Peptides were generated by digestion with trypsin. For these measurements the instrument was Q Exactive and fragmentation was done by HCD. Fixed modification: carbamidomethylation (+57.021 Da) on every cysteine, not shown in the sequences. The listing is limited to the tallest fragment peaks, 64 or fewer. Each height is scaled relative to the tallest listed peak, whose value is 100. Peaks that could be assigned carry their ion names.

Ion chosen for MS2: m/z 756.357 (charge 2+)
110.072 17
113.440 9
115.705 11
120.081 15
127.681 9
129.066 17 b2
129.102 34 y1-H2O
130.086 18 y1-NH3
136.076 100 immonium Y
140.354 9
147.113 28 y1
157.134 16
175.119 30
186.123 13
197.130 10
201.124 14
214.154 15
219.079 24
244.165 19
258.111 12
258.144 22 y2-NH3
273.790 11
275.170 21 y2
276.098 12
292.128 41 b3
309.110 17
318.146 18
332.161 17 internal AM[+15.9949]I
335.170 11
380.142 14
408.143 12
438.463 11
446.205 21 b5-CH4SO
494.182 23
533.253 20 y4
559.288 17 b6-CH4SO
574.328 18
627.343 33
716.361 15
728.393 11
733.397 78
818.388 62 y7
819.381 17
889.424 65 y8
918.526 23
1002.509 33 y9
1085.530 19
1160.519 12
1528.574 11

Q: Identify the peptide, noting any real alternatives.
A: GAYAM[+15.9949]IAGLDEEQK (firm, 99%)